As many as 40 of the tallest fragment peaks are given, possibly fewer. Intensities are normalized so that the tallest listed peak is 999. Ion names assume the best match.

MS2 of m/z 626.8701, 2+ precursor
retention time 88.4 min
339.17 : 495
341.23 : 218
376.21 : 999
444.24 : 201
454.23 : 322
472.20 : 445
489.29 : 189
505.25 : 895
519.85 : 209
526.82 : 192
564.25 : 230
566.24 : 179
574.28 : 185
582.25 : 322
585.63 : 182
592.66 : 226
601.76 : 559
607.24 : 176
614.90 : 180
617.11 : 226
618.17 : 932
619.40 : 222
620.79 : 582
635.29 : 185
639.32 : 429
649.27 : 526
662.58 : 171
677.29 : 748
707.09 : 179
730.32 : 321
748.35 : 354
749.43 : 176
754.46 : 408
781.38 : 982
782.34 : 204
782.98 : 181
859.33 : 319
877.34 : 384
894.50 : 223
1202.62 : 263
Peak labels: 376.21 [y1], 781.38 [y4], 505.25 [y2], 472.20 [b5], 877.34 [b8], 748.35 [b7], 454.23 [b5-H2O], 730.32 [b7-H2O], 894.50 [y5], 782.34 [y4 iso1], 444.24 [a5], 526.82 [y7++], 635.29 [b6], 574.28 [y8-H2O++], 607.24 [a6], 749.43 [b7 iso1]
Leading candidate: SLSAIYLEK(tmt)
Match confidence: 0.99
Also possible: none in contention
Chemical formula: C55[13C]4H98N11[15N]O17
Theoretical neutral mass: 1251.7277 Da
Intensity explained: 43%
Backbone bonds with an ion: 6 of 8
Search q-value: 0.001
Species: Homo sapiens
Stretches of unproven order: S1-L2, S3-A4

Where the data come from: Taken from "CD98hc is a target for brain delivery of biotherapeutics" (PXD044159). The origin of the sample is Homo sapiens. Protease used: trypsin. Peptides were fragmented with CID and the spectra were recorded on Orbitrap Fusion. Low-resolution MS/MS; allow 0.5 m/z on fragment masses.